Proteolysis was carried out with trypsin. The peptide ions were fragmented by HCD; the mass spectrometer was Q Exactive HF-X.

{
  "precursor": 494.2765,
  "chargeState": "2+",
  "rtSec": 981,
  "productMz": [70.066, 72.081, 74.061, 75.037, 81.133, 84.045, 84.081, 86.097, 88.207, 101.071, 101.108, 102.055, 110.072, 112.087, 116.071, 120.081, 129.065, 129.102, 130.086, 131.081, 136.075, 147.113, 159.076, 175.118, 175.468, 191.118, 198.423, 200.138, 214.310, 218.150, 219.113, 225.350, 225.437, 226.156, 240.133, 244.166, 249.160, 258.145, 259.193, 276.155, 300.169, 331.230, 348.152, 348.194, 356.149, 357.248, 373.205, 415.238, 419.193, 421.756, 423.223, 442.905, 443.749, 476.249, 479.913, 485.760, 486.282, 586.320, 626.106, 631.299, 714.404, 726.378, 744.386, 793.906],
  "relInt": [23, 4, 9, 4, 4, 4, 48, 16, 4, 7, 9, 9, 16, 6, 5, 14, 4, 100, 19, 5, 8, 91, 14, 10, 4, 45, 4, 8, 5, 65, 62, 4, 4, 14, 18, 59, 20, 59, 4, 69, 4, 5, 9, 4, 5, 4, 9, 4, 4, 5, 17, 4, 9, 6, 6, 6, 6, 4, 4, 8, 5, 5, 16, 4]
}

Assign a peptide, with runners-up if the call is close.
TGSQKEIPK
Match probability: 0.98

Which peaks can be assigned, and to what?
y1 147.113, y2 244.166, y3 357.248, y7++ 415.238, y8++ 443.749, b2 159.076, b6 631.299, b7 744.386, y1-H2O 129.102, y1-NH3 130.086, y2-H2O 226.156, b7-H2O 726.378, a1 74.061, a2 131.081, precursor-NH3++ 485.760, Imm-P 70.066, Imm-E-H2O 84.045, Imm-K-NH3 84.081, Imm-L/I 86.097, Imm-Q 101.071, Imm-K 101.108, Imm-E 102.055

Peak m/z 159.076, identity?
Ion b2 is the peak at m/z 159.076: the first 2 residues (TG), charge 1+.